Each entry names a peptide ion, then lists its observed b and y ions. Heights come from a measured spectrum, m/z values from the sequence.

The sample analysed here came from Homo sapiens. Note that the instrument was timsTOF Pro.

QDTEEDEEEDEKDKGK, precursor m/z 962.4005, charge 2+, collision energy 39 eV
1321.575,1.00 = y11
1077.506,0.76 = y9
847.295,0.22 = b7
575.351,0.91 = y5
474.183,0.38 = b4
447.256,0.81 = y4

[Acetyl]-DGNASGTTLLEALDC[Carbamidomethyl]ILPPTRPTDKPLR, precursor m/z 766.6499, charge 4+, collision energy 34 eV
1340.168,0.19 = b25^2+
1277.732,0.08 = y11
1260.696,0.10 = y22^2+
1172.543,0.03 = b12
1159.649,0.16 = y20^2+
1103.107,0.03 = y19^2+
1101.506,0.13 = b11
1046.565,0.19 = y18^2+
982.579,0.15 = y8
982.043,0.12 = y17^2+
972.463,0.10 = b10
946.525,0.12 = y16^2+
889.983,0.27 = y15^2+
859.379,0.14 = b9
832.469,0.07 = y14^2+
826.478,0.18 = y7
752.454,0.19 = y13^2+
746.295,0.09 = b8
695.912,0.36 = y12^2+
645.247,0.07 = b7
639.370,1.00 = y11^2+
590.844,0.25 = y10^2+
542.317,0.32 = y9^2+
513.351,0.26 = y4
491.793,0.16 = y8^2+

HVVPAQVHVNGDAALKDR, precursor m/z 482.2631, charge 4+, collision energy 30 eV
1195.618,0.06 = y11
1058.559,0.28 = y10
959.490,0.06 = y9
845.455,0.41 = y16^2+
845.448,0.47 = y8
795.921,0.26 = y15^2+
788.426,0.06 = y7
747.395,0.17 = y14^2+
731.420,0.28 = b7
673.399,0.27 = y6
647.847,0.33 = y12^2+
632.352,0.55 = b6
627.323,0.17 = b12^2+
602.362,0.37 = y5
598.313,0.15 = y11^2+
569.809,0.17 = b11^2+
541.299,0.23 = b10^2+
531.325,0.47 = y4
504.293,0.18 = b5
434.743,0.28 = b8^2+
423.227,0.21 = y8^2+
418.241,0.63 = y3
337.203,0.06 = y6^2+
336.203,1.00 = b3
301.685,0.61 = y5^2+
290.146,0.29 = y2
237.135,0.92 = b2

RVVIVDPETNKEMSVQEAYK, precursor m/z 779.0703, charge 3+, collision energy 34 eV
1556.726,0.09 = y13
1084.498,0.57 = y9
990.983,0.50 = y17^2+
977.999,0.11 = b17^2+
955.455,0.26 = y8
913.477,0.40 = b16^2+
908.520,0.50 = b8
827.393,0.45 = y14^2+
824.415,0.09 = y7
799.914,0.24 = b14^2+
779.477,0.45 = b7
778.867,0.64 = y13^2+
756.398,0.81 = b13^2+
737.383,0.42 = y6
714.345,0.56 = y12^2+
690.878,0.55 = b12^2+
682.425,0.83 = b6
638.314,0.22 = y5
626.356,1.00 = b11^2+
606.800,0.55 = y10^2+
567.398,0.42 = b5
505.287,0.41 = b9^2+
468.329,0.23 = b4
381.213,0.46 = y3
310.176,0.32 = y2

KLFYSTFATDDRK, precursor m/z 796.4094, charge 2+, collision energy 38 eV
1463.717,0.08 = y12
1445.706,0.22 = b12
1350.632,0.34 = y11
1203.564,0.21 = y10
1174.578,0.18 = b10
1059.551,0.08 = b9
1040.501,1.00 = y9
958.503,0.26 = b8
953.469,0.42 = y8
887.466,0.21 = b7
852.421,0.47 = y7
740.398,0.43 = b6
705.353,0.86 = y6
639.350,0.22 = b5
634.315,0.37 = y5
552.318,0.52 = b4
533.268,0.38 = y4
418.241,0.80 = y3
389.255,0.40 = b3
303.214,0.17 = y2
242.186,0.24 = b2

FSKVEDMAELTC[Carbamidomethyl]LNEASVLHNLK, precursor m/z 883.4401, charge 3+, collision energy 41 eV
1498.768,0.31 = y13
1397.721,0.18 = y12
1251.604,0.17 = b22^2+
1251.593,0.35 = b11
1237.690,0.35 = y11
1207.606,0.16 = y21^2+
1150.545,0.21 = b10
1143.559,0.32 = y20^2+
1124.606,0.34 = y10
1094.025,0.34 = y19^2+
1037.461,0.30 = b9
1029.503,0.33 = y18^2+
1010.563,0.08 = y9
971.990,0.26 = y17^2+
963.435,0.40 = b17^2+
908.418,0.18 = b8
906.470,0.44 = y16^2+
884.400,0.57 = b15^2+
881.520,1.00 = y8
837.381,0.18 = b7
819.879,0.08 = b14^2+
810.483,0.56 = y7
806.430,0.17 = y14^2+
762.857,0.54 = b13^2+
749.888,0.34 = y13^2+
723.451,0.41 = y6
706.341,0.40 = b6
706.315,0.43 = b12^2+
626.300,0.73 = b11^2+
624.383,0.37 = y5
619.349,0.31 = y11^2+
591.314,0.47 = b5
562.807,0.33 = y10^2+
519.234,0.47 = b9^2+
511.299,0.71 = y4
505.785,0.09 = y9^2+
462.271,0.49 = b4
441.264,0.40 = y8^2+
374.240,0.10 = y3
363.203,0.52 = b3
235.108,0.22 = b2

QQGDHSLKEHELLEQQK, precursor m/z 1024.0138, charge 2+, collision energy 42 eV
1024.542,0.63 = y8
1023.485,0.38 = b9
758.441,0.24 = y6
653.264,0.24 = b6
645.357,0.52 = y5
566.232,0.27 = b5
532.273,0.53 = y4
429.173,0.12 = b4
275.171,1.00 = y2

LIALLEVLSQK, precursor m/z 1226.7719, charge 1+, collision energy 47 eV
1080.666,0.16 = b10
952.608,0.74 = b9
865.576,0.19 = b8
752.492,0.50 = b7
703.398,0.38 = y6
653.423,0.59 = b6
574.356,1.00 = y5
524.381,0.87 = b5
475.287,0.66 = y4
411.297,0.59 = b4
362.203,0.74 = y3
298.213,0.44 = b3

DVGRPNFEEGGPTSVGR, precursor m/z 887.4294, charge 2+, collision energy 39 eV
1346.634,0.35 = y13
1158.517,0.10 = b11
1044.474,0.45 = b9
988.469,0.10 = y10
859.427,0.09 = y9
730.384,0.38 = y8
428.225,0.32 = b4
331.209,0.61 = y3
232.140,1.00 = y2

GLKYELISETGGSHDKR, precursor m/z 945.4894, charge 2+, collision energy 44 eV
1591.771,0.09 = y14
1428.708,0.35 = y13
1299.665,0.25 = y12
1248.647,0.19 = b12
1191.626,0.35 = b11
1186.581,0.09 = y11
1073.497,0.60 = y10
1033.556,0.35 = b9
986.465,0.64 = y9
904.514,0.25 = b8
857.422,0.30 = y8
817.482,1.00 = b7
756.375,0.23 = y7
704.398,0.51 = b6
699.353,0.35 = y6
642.332,0.48 = y5
591.314,0.76 = b5
555.300,0.25 = y4
462.271,0.42 = b4
418.241,0.39 = y3
303.214,0.67 = y2

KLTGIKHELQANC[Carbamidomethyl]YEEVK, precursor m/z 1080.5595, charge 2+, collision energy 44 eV
1519.685,0.19 = y12
1148.679,0.27 = b10
1140.499,0.30 = y9
1012.440,0.14 = y8
941.403,0.27 = y7
907.536,0.30 = b8
827.360,0.27 = y6
778.493,0.25 = b7
667.330,0.91 = y5
641.434,0.30 = b6
513.340,0.98 = b5
504.266,0.46 = y4
375.224,1.00 = y3
343.234,0.56 = b3